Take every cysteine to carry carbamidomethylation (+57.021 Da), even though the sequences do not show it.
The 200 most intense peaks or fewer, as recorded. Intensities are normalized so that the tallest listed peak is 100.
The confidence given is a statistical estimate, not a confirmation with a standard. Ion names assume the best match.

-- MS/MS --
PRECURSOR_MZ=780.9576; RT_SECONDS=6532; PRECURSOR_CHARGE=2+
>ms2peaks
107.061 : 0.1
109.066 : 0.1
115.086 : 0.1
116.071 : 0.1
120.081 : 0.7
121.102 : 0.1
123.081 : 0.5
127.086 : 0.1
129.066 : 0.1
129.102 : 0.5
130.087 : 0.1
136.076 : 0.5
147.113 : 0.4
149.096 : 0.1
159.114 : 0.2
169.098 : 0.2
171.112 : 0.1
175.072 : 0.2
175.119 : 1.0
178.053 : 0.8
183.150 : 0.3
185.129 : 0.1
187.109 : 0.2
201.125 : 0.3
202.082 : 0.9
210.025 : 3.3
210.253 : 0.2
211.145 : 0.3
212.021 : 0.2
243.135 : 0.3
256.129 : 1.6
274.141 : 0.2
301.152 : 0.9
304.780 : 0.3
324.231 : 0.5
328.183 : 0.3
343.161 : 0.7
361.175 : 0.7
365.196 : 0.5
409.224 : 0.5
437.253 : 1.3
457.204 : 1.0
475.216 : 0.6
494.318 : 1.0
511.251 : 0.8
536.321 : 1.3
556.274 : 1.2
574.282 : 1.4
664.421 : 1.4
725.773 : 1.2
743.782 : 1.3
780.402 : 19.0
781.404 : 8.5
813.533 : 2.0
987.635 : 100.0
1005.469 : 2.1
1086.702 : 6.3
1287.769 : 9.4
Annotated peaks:
y1+ 175.119
y4+ 536.321
y5+ 664.421
y8+ 987.635
y8++ 494.318
y9+ 1086.702
y11+ 1287.769
b2+ 175.072
b3+ 274.141
b4+ 361.175
b5+ 475.216
b6+ 574.282
b3-H2O+ 256.129
b4-H2O+ 343.161
b5-H2O+ 457.204
b6-H2O+ 556.274
int. SV-CO 159.114
int. SV-H2O 169.098
int. PI-CO 183.150
int. SV 187.109
int. SN 202.082
int. PI 211.145
int. VSN 301.152
int. PIL 324.231
imm Y 136.076
Sequence: SSVSNVPILKYVVR (90%)
PTMs: none
Theoretical neutral mass: 1559.9035 Da
Precursor mass error: -1.8 ppm
Matched intensity: 74%
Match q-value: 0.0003
Protein match: Phospholipid/glycerol acyltransferase domain-containing protein (CHLRE_05g248150v5, A0A2K3DS05)
Position in protein: 147-160
Order not fixed by the main ion series: P7-L9, Y11-V13

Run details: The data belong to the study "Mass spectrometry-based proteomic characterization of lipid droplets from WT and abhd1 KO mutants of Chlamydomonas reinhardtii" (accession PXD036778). Species of origin: Chlamydomonas reinhardtii. Experimental condition: material: isolated lipid droplets; treatment: nitrogen starvation; genotype: wild type. The proteins underwent trypsin digestion. Note that the instrument was Q Exactive HF.